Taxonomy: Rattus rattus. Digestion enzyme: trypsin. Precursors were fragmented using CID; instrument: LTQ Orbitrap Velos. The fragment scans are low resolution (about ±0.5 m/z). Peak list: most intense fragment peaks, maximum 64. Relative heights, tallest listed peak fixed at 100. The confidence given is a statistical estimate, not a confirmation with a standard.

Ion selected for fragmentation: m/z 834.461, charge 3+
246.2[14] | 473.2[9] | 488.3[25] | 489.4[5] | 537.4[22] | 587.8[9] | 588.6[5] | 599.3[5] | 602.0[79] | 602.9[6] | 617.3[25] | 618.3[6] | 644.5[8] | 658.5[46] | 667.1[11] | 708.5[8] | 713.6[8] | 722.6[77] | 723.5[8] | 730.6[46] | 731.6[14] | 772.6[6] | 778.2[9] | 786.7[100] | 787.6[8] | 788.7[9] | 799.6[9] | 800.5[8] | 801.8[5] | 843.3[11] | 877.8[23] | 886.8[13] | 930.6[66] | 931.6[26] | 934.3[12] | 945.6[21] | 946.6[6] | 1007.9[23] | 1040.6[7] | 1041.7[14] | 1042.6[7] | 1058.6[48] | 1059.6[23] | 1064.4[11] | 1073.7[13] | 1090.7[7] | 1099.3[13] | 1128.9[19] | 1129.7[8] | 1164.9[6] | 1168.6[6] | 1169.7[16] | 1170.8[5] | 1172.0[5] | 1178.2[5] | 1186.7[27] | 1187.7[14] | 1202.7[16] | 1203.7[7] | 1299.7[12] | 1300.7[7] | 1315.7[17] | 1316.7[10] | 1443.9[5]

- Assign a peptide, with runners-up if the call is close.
  (+304.21)-NRQLEQELQQLSLELEAR - 99%

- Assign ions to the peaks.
  246.2 (y2); 488.3 (y4); 617.3 (y5); 730.6 (y6); 930.6 (y8); 1058.6 (y9); 1186.7 (y10); 1299.7 (y11); 945.6 (b5); 473.2 (b5(2+)); 1073.7 (b6); 537.4 (b6(2+)); 1202.7 (b7); 602.0 (b7(2+)); 1315.7 (b8); 658.5 (b8(2+)); 1443.9 (b9); 722.6 (b9(2+)); 786.7 (b10(2+)); 886.8 (b12(2+)); 1007.9 (b14(2+)); 1064.4 (b15(2+)); 1128.9 (b16(2+)); 599.3 (y5-H2O); 1040.6 (y9-H2O); 1168.6 (y10-H2O); 1169.7 (y10-NH3); 934.3 (b13-H2O(2+)); 799.6 (b4-NH3 or y7-H2O); 843.3 (b11(2+) or y14(2+)); 489.4 (y4 M+1); 618.3 (y5 M+1); 731.6 (y6 M+1); 931.6 (y8 M+1); 946.6 (b5 M+1); 1059.6 (y9 M+1); 1170.8 (y10-NH3 M+1); 1187.7 (y10 M+1); 1203.7 (b7 M+1); 1300.7 (y11 M+1); 1316.7 (b8 M+1)

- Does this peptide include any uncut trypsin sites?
  Cleavage did not occur after R2; the total is 1.

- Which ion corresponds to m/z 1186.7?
  The ion y10 gives the peak at m/z 1186.7; it corresponds to the last 10 residues (QQLSLELEAR), charge 1+.

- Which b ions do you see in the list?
  b5, b6, b7, b8, b9, b10, b12, b14, b15 and b16.